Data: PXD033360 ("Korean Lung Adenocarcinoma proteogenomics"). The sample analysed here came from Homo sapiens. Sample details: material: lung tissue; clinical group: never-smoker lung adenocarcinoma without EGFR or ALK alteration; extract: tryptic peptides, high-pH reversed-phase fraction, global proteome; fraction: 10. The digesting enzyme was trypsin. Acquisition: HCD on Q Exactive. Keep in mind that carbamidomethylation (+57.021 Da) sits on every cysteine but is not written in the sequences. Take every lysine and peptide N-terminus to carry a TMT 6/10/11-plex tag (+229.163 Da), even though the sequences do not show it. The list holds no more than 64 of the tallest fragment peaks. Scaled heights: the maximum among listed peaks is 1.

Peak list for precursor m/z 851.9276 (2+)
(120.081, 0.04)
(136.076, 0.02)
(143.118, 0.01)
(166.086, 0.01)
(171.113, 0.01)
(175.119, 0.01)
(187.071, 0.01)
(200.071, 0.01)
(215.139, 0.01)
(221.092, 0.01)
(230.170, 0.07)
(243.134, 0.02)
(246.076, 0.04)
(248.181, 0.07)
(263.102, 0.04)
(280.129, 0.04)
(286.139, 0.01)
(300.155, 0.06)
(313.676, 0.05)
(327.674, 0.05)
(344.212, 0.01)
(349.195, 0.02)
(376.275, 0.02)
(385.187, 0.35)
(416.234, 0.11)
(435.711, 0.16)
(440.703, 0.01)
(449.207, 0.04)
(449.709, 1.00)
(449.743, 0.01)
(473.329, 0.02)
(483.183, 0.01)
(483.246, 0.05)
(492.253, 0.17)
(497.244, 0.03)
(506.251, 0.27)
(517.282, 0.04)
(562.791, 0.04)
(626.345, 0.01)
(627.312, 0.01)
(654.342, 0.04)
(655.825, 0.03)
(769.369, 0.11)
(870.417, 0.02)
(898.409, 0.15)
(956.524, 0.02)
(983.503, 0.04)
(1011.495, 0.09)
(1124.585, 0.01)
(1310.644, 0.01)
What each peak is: 166.086 = y1+ +F, 280.129 = y2+ +N, 416.234 = b2+ +AD, 517.282 = b3+ +T, 654.342 = b4+ +H, 769.369 = b5+ +D, 898.409 = b6+ +E, 449.709 = b6++, 1011.495 = b7+ +I, 506.251 = b7++, 1124.585 = b8+ +L, 562.791 = b8++, 627.312 = b9++ +E, 1310.644 = b10+ +G, 655.825 = b10++, 263.102 = y2-NH3+, 440.703 = b6-H2O++, 497.244 = b7-H2O++, 626.345 = a4+, 870.417 = a6+, 983.503 = a7+, 143.118 = internal-GL-CO, 171.113 = internal-GL, 187.071 = internal-EG, 215.139 = internal-EI-CO, 243.134 = internal-EI, 300.155 = internal-LEG, 483.183 = internal-THDE, 120.081 = imm(F), 230.170 = tag ion
Candidate sequences: {"ADTHDEILEGLNF": 0.99}
PTMs: only the fixed ones | Bonds covered: 11 of 12 | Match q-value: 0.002 | Protein: Alpha-1-antitrypsin (SERPINA1, P01009) | Organism: Homo sapiens